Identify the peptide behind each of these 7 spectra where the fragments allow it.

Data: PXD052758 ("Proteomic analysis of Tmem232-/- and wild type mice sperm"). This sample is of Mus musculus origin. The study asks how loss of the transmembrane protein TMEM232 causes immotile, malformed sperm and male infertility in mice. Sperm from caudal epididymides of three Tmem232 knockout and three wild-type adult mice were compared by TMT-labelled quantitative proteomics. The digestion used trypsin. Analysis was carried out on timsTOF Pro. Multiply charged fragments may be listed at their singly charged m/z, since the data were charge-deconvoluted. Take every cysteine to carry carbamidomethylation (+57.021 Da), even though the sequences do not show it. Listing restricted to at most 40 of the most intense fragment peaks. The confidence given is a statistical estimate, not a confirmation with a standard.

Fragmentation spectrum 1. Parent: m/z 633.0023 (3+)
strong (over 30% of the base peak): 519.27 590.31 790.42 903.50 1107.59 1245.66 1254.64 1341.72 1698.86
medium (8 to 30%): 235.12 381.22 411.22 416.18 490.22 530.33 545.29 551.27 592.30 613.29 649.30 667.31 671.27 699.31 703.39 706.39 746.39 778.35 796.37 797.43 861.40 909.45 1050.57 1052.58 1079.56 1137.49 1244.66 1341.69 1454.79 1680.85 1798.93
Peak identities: {"519.27": "y4", "590.31": "y5 +A", "703.39": "y6 +L", "903.50": "y8 +LS", "1050.57": "y9 +F", "1244.66": "y11 +HG", "1341.72": "y12 +P", "1454.79": "y13 +L", "1698.86": "y15 +ED", "790.42": "b7", "1107.59": "b10 +GFL", "1680.85": "y15-H2O", "545.29": "b10-H2O++", "235.12": "int. PH"}
Likeliest peptide: VVEDLPHGFLSLAALCR
Estimated confidence: confident, 99%
Chemical formula: C85H137N23O24S | Theoretical neutral mass: 1895.9928 Da | Organism: Mus musculus | Precursor neutral mass: 1895.985 Da

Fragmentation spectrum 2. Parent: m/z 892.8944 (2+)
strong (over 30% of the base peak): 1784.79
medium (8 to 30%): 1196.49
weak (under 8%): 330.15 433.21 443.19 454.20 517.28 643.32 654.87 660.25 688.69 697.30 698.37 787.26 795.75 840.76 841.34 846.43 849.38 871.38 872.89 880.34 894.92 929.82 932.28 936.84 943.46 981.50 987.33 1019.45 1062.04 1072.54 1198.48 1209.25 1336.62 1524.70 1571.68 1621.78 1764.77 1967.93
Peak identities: {"1196.49": "y10", "1524.70": "y13 +SLK", "443.19": "b4-H2O", "1784.79": "precursor"}
Likeliest peptide: MESLKPYEEEEMGGR
Estimated confidence: possible, 60%
Other candidates: something unlisted [possible, 40%]
Precursor neutral mass: 1783.774 Da

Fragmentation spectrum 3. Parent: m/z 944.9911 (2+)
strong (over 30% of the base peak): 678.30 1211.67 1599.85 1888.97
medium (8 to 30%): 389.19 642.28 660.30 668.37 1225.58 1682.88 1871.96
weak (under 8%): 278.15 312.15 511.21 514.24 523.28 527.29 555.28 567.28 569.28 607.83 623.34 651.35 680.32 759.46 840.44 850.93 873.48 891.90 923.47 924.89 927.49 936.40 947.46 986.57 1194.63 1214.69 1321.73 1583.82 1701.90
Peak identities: {"873.48": "y7", "986.57": "y8 +L", "1211.67": "y10 +PQ", "1599.85": "y13 +PYQ", "678.30": "b6", "1194.63": "y10-NH3", "1321.73": "y11-H2O", "1682.88": "y14-H2O", "660.30": "b6-H2O", "1888.97": "precursor"}
Likeliest peptide: STTPYQPQLDQQTLIR
Estimated confidence: probable, 90%
Chemical formula: C82H133N23O28 | Theoretical neutral mass: 1887.9690 Da | Organism: Mus musculus | Precursor neutral mass: 1887.968 Da

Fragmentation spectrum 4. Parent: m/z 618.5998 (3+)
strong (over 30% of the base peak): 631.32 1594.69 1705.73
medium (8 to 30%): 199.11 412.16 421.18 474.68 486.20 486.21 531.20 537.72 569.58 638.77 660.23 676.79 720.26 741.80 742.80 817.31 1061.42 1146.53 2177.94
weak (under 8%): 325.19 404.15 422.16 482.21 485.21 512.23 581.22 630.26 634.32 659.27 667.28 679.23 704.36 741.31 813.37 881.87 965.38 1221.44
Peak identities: {"421.18": "y3 +CNK", "631.32": "y5 +PL", "741.31": "y11++", "1594.69": "y12 +I", "667.28": "y10-NH3++", "1705.73": "y13-NH3", "486.21": "b4-H2O"}
Likeliest peptide: MQIMCCRNEPLCNK
Estimated confidence: probable, 90%
Chemical formula: C72H124N24O23S5 | Theoretical neutral mass: 1852.7875 Da | Organism: Mus musculus | Precursor neutral mass: 1852.778 Da

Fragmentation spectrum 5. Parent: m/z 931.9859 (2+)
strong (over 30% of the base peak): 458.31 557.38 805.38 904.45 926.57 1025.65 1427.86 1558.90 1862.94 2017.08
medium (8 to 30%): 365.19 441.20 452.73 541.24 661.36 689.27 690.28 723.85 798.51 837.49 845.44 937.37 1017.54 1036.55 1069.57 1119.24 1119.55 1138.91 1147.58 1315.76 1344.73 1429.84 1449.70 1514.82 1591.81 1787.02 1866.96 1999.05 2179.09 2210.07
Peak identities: {"458.31": "y4", "557.38": "y5 +V", "798.51": "y7 +QL", "926.57": "y8 +Q", "1025.65": "y9 +V", "1344.73": "y12 +MGM", "1591.81": "y14 +CS", "689.27": "b7-H2O"}
Likeliest peptide: GTLCSMGMVQQLVALVR
Estimated confidence: probable, 90%
Chemical formula: C78H139N23O23S3 | Theoretical neutral mass: 1861.9576 Da | Organism: Mus musculus | Precursor neutral mass: 1861.957 Da

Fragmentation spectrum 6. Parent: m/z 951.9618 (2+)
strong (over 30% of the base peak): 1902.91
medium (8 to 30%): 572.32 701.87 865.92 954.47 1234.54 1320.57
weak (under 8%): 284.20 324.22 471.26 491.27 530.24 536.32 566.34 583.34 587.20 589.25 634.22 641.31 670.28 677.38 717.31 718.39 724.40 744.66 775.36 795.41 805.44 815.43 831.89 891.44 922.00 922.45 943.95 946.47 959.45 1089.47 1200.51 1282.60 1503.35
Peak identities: {"572.32": "y4", "815.43": "y6 +GW", "1320.57": "y10", "583.34": "b6", "959.45": "b9 +SCE", "1902.91": "precursor"}
Likeliest peptide: LGALDLSCEEGWHLFR
Estimated confidence: probable, 90%
Chemical formula: C85H127N23O25S | Theoretical neutral mass: 1901.9094 Da | Organism: Mus musculus | Precursor neutral mass: 1901.909 Da

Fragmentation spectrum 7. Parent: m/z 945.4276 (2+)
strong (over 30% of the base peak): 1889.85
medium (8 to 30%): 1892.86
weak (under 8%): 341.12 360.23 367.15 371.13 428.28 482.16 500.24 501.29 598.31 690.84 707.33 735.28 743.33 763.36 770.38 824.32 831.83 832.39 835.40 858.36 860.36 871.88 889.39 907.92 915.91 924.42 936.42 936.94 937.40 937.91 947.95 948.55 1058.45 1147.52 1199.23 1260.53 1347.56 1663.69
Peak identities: {"500.24": "y4", "743.33": "y6 +NE", "858.36": "y7 +D", "1058.45": "y9 +TV", "1260.53": "y11 +SD", "1347.56": "y12 +S", "831.83": "y14++ +EW", "832.39": "b7", "1147.52": "b10 +TVD", "936.42": "precursor-H2O++", "1889.85": "precursor"}
Likeliest peptide: KVEWSSDTVDNEHMGR
Estimated confidence: probable, 90%
Chemical formula: C78H120N24O29S | Theoretical neutral mass: 1888.8374 Da | Organism: Mus musculus | Precursor neutral mass: 1888.841 Da